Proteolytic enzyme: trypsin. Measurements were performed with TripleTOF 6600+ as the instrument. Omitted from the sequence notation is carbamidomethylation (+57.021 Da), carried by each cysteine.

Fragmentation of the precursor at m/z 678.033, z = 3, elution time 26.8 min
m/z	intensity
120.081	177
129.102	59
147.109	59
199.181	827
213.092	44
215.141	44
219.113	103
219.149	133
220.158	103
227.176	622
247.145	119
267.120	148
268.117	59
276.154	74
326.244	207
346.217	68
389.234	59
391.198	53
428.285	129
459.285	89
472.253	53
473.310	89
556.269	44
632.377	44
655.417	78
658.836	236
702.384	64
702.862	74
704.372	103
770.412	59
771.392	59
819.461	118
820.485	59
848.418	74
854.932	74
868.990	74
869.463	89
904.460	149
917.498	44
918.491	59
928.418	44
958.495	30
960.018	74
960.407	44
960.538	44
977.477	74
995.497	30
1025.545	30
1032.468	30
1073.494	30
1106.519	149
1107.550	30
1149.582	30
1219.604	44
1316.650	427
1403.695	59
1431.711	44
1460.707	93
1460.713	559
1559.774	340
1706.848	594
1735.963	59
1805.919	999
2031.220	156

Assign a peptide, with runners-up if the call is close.
IIVFVGSPIEESEKDLEK (prob. 0.99)

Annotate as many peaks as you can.
imm F (120.081), y1-H2O (129.102), a2 (199.181), internal VF-CO (219.149), b2 (227.176), internal VF (247.145), y2 (276.154), b3 (326.244), y3 (389.234), internal FVGS (391.198), b4 (473.310), y11^2 (658.836), y14-H2O^2 (771.392), y17^2 (960.018), y8 (977.477), y9 (1106.519), y10 (1219.604), y11 (1316.650), y12 (1403.695), y13 (1460.713), y14 (1559.774), y15 (1706.848), y16 (1805.919)